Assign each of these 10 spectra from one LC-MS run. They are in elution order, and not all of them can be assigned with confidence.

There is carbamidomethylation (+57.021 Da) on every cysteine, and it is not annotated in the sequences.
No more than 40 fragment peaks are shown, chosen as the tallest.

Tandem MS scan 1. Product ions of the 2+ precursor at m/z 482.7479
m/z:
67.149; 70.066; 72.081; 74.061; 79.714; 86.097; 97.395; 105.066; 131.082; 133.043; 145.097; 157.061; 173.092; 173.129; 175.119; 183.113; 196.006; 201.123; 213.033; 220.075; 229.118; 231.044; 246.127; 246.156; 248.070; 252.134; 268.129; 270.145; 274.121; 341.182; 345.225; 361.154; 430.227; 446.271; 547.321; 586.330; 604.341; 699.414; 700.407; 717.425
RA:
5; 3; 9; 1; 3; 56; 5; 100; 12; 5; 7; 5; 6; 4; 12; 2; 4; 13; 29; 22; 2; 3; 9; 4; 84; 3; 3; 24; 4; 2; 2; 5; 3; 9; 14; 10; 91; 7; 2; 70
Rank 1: SCLGTTVAR
Confidence: 0.99
Matched intensity: 67%; Species: Porites lobata
Peak labels: immonium V = 72.08, immonium T = 74.06, immonium L/I = 86.10, immonium C(cam) = 133.04, TV-CO internal = 173.13, y1 = 175.12, TV-H2O internal = 183.11, TV internal = 201.12, a2 = 220.08, CL-CO internal = 246.13, y2 = 246.16, b2 = 248.07, CL internal = 274.12, y3 = 345.23, b3 = 361.15, y8-H2O++ = 430.23, y4 = 446.27, y5 = 547.32, y6-H2O = 586.33, y6 = 604.34, y7-H2O = 699.41, y7 = 717.43

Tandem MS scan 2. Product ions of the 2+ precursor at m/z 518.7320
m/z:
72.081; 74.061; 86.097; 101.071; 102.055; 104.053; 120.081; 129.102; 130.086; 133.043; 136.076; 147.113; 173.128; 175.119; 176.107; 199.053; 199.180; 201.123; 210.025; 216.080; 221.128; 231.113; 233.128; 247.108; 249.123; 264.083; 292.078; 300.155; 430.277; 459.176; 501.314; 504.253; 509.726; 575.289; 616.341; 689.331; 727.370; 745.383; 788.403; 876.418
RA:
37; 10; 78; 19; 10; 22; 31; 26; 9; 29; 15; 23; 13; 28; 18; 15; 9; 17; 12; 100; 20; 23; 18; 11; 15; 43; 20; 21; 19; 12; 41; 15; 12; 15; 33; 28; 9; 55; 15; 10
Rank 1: CMEDAGVVR
Confidence: 0.99
Matched intensity: 38%; Species: Porites lobata
Peak labels: immonium V = 72.08, immonium E = 102.06, immonium M = 104.05, a1 = 133.04, y1 = 175.12, a2 = 264.08, b2 = 292.08, y4 = 430.28, y5 = 501.31, precursor-H2O++ = 509.73, y6 = 616.34, y7-H2O = 727.37, y7 = 745.38, y8 = 876.42

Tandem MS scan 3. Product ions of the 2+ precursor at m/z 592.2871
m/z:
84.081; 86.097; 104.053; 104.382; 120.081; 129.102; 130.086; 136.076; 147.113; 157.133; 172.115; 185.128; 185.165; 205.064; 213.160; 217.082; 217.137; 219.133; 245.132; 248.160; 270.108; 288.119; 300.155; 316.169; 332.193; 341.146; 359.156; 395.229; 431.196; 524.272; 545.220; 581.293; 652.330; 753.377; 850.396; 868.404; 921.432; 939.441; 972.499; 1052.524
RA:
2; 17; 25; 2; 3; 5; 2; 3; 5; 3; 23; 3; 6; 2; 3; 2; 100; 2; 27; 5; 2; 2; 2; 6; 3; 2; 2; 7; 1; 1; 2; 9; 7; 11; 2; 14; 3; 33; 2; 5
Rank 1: MLADTAGEFTK
Confidence: 0.99
Matched intensity: 86%; Species: Porites lobata
Peak labels: immonium K-NH3 = 84.08, immonium L/I = 86.10, immonium M = 104.05, immonium F = 120.08, y1-H2O = 129.10, y1-NH3 = 130.09, y1 = 147.11, LA-CO internal = 157.13, LA internal = 185.13, DT internal = 217.08, a2 = 217.14, b2 = 245.13, y2 = 248.16, ADT-H2O internal = 270.11, ADT internal = 288.12, LAD internal = 300.16, b3 = 316.17, ADTA internal = 359.16, y3 = 395.23, b4 = 431.20, y4 = 524.27, y5 = 581.29, y6 = 652.33, y7 = 753.38, y8-H2O = 850.40, y8 = 868.40, y9-H2O = 921.43, y9 = 939.44, y10 = 1052.52

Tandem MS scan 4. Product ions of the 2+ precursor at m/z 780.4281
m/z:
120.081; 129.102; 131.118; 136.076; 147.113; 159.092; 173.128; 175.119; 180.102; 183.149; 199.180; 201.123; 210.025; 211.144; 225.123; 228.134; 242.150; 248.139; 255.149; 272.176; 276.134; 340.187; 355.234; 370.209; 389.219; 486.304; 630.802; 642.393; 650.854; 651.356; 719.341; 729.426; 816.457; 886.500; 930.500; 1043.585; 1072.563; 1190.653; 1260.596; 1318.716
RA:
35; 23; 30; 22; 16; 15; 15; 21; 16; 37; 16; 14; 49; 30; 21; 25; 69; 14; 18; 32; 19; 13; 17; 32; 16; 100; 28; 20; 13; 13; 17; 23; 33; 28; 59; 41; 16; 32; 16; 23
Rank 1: LQQFLNSSGVPLTR
Confidence: 0.99
Matched intensity: 63%; Species: Porites lobata
Peak labels: immonium F = 120.08, y1 = 175.12, PL-CO internal = 183.15, PL internal = 211.14, b2-NH3 = 225.12, LN internal = 228.13, b2 = 242.15, QF-CO internal = 248.14, QF internal = 276.13, b3 = 370.21, QFL internal = 389.22, y4 = 486.30, y6 = 642.39, y12-H2O++ = 650.85, y12-H2O++ isotope = 651.36, y7 = 729.43, y8 = 816.46, y9 = 930.50, y10 = 1043.59, y11 = 1190.65, y12 = 1318.72

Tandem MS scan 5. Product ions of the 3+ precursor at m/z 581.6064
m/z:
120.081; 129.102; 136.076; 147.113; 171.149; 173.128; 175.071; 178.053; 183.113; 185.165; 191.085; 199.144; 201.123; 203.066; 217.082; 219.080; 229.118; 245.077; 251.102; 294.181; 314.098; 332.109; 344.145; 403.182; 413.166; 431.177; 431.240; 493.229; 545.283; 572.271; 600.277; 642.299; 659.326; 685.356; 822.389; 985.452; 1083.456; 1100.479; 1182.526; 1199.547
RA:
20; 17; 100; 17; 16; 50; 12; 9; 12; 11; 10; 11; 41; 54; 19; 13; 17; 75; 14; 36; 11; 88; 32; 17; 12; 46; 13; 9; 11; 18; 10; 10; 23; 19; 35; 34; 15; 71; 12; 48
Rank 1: ISDEVVDYYNNHFK
Confidence: 0.99
Matched intensity: 90%; Species: Porites lobata
Peak labels: immonium F = 120.08, y1-H2O = 129.10, immonium Y = 136.08, y1 = 147.11, VV-CO internal = 171.15, a2 = 173.13, SD-CO internal = 175.07, b2-H2O = 183.11, VV internal = 199.14, b2 = 201.12, SD internal = 203.07, DE-CO internal = 217.08, EV internal = 229.12, DE internal = 245.08, y2 = 294.18, SDE-H2O internal = 314.10, SDE internal = 332.11, DEV internal = 344.15, y6-NH3++ = 403.18, SDEV internal = 431.18, y3 = 431.24, y7++ = 493.23, y4 = 545.28, y9++ = 600.28, y5-NH3 = 642.30, y5 = 659.33, y6 = 822.39, y7 = 985.45, y8-NH3 = 1083.46, y8 = 1100.48, y9-NH3 = 1182.53, y9 = 1199.55

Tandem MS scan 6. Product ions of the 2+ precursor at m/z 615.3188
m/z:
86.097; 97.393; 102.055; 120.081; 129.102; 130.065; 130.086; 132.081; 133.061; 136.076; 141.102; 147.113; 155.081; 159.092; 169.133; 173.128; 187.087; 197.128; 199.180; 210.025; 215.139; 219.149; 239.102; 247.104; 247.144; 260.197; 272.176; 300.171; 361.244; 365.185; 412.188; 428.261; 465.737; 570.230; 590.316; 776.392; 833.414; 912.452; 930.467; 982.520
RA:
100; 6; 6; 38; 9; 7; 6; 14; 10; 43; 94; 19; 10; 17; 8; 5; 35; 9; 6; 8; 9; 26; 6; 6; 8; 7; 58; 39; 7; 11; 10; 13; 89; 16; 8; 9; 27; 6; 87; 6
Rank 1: LWPGWNDTLK
Confidence: 0.99
Matched intensity: 59%
Peak labels: immonium L/I = 86.10, y1-H2O = 129.10, y1-NH3 = 130.09, y1 = 147.11, PG internal = 155.08, immonium W = 159.09, TL-H2O internal = 197.13, TL internal = 215.14, y2 = 260.20, a2 = 272.18, b2 = 300.17, y3 = 361.24, y8++ = 465.74, PGWND internal = 570.23, y5 = 590.32, y6 = 776.39, y7 = 833.41, y8-H2O = 912.45, y8 = 930.47

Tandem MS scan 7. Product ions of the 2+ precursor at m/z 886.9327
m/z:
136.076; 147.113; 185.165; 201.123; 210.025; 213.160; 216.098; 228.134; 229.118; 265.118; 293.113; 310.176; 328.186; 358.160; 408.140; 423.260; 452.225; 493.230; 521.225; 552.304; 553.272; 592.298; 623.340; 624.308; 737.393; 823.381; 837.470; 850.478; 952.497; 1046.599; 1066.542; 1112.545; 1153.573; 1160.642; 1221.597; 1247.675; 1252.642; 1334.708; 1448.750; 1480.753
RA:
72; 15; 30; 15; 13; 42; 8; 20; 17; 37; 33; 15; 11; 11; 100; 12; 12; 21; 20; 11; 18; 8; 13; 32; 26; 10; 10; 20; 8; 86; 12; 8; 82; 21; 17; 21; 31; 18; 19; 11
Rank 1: YEDLVSNDTLAELYK
Confidence: 0.99
Matched intensity: 64%; Species: Porites lobata
Peak labels: immonium Y = 136.08, y1 = 147.11, LV-CO internal = 185.17, DL-CO internal = 201.12, LV internal = 213.16, DL internal = 229.12, a2 = 265.12, b2 = 293.11, y2 = 310.18, DLV internal = 328.19, EDL internal = 358.16, b3 = 408.14, y3 = 423.26, a4 = 493.23, b4 = 521.23, y4 = 552.30, y5 = 623.34, y7 = 837.47, y8 = 952.50, y9 = 1066.54, y10 = 1153.57, y11 = 1252.64, y13 = 1480.75

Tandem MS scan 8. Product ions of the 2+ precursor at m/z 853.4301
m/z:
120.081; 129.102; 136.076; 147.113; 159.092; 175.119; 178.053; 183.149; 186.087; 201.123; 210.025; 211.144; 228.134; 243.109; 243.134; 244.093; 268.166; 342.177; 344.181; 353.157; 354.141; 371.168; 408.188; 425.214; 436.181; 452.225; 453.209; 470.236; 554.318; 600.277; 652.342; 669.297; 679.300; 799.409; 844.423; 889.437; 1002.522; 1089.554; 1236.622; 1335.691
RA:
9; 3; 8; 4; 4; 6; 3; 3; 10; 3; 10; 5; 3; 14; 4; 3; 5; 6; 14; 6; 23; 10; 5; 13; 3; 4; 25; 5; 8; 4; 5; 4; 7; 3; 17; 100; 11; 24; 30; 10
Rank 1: QGGQVFSIPLGGMCVR
Confidence: 0.99
Matched intensity: 79%; Species: Porites lobata
Peak labels: immonium F = 120.08, y1 = 175.12, IP-CO internal = 183.15, b2 = 186.09, SI internal = 201.12, IP internal = 211.14, QV internal = 228.13, b3 = 243.11, PLG internal = 268.17, GGQV internal = 342.18, b4-H2O = 353.16, b4-NH3 = 354.14, b4 = 371.17, b5-H2O = 452.23, b5-NH3 = 453.21, b5 = 470.24, b6-NH3 = 600.28, y6 = 679.30, b8-H2O = 799.41, precursor-H2O++ = 844.42, y8 = 889.44, y9 = 1002.52, y10 = 1089.55, y11 = 1236.62, y12 = 1335.69

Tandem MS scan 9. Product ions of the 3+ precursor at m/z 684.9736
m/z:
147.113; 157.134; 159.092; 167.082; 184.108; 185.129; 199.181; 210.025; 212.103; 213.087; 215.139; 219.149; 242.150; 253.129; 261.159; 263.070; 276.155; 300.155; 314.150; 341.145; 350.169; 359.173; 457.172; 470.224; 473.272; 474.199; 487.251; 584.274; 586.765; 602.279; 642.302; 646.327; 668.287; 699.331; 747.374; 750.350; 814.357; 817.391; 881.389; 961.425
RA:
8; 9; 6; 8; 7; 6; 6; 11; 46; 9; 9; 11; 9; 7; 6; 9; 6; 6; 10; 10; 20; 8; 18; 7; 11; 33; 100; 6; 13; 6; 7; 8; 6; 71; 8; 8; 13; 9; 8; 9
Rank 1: ALDM[Oxidation]VFGMPNFDPDPNEK
Confidence: 0.80
Alternatives: ALDMVFGM[Oxidation]PNFDPDPNEK (0.15)
The peaks do not settle the modification site.
Peak labels (first sequence): y1 = 147.11, a2 = 157.13, PN-CO internal = 184.11, b2 = 185.13, PN internal = 212.10, DP internal = 213.09, DM[Oxidation] internal = 263.07, y2 = 276.16, b3 = 300.16, PNE internal = 341.15, y6++ = 350.17, PNF internal = 359.17, y4-NH3 = 470.22, PNFD internal = 474.20, y4 = 487.25, y10++ = 586.77, y5 = 602.28, y6 = 699.33, b7 = 750.35, y7 = 814.36, b8-CH4SO = 817.39, b8 = 881.39, y8 = 961.43

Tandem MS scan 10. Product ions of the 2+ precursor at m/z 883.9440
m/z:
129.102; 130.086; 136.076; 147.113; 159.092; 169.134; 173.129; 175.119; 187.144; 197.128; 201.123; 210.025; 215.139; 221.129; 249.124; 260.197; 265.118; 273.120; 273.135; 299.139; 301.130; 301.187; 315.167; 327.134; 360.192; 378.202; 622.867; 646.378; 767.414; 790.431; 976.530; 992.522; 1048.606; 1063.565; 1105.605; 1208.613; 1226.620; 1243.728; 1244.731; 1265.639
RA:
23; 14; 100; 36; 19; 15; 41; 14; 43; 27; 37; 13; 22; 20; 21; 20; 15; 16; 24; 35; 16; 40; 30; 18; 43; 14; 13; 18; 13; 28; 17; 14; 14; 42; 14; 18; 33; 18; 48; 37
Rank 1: ITYYYSSVSSNLELK
Confidence: 0.99
Matched intensity: 55%; Species: Porites lobata
Peak labels: y1-H2O = 129.10, y1-NH3 = 130.09, immonium Y = 136.08, y1 = 147.11, a2 = 187.14, b2-H2O = 197.13, b2 = 215.14, y2 = 260.20, TY internal = 265.12, YY-CO internal = 299.14, SNL internal = 315.17, YY internal = 327.13, b3-H2O = 360.19, b3 = 378.20, y7 = 790.43, y9 = 976.53, y10 = 1063.57, y11-H2O = 1208.61, y11 = 1226.62

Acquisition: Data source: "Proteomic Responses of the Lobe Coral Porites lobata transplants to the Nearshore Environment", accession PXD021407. Organism of origin: Porites lobata. Digestion: trypsin. Instrument used: Q Exactive. Fragmentation used: HCD.